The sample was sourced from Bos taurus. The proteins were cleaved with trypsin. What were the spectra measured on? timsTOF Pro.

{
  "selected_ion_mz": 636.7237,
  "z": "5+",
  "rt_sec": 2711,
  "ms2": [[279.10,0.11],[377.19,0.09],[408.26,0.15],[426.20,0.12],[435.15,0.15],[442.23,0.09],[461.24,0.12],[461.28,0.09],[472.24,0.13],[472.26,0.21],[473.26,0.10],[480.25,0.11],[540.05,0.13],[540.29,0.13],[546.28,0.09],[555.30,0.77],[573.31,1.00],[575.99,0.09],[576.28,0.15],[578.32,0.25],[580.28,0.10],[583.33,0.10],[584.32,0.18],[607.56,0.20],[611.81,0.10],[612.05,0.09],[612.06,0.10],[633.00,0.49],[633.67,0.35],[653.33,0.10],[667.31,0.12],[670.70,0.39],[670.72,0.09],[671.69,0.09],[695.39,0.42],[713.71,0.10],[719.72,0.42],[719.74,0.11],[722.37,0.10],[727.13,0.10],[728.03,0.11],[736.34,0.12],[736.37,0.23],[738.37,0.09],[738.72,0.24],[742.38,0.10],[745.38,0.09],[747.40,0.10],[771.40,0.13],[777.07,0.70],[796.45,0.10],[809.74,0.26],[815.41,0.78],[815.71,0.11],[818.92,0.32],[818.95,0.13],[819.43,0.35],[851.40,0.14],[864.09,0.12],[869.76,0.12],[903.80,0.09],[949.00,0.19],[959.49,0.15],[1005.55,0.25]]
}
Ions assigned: 461.28 y4 | 695.39 y6 +PH | 796.45 y7 +T | 959.49 y8 +Y | 480.25 y8^2 | 578.32 y10^2 +PV | 818.92 y14^2 | 546.28 y14^3 | 949.00 y16^2 +FI | 633.00 y16^3 | 1005.55 y17^2 +L | 670.70 y17^3 | 719.72 y18^3 +F | 738.72 y19^3 +G | 777.07 y20^3 +N(+0.98) | 815.41 y21^3 +D | 869.76 y22^3 +Y | 472.26 b4 | 573.31 b5 +T | 736.37 b6 +Y | 851.40 b7 +D | 426.20 b7^2 | 408.26 b4-64 | 555.30 b5-18 | 435.15 int. DN(+0.98)GF | 442.23 int. TDKP | 461.24 int. PVTY
Putative peptide: KM(+15.99)PVTYDN(+0.98)GFLFIHTDKPVYTPHQSVK (prob. 80%); KMP(+15.99)VTYDN(+0.98)GFLFIHTDKPVYTPHQSVK (prob. 5%); KM(+15.99)PVTYDNGFLFIHTDKPVYTPHQSVK picked at isotope +1 (prob. 5%)
From protein: Complement component 5 (C5, A0A0F6QMJ3); Organism: Bos taurus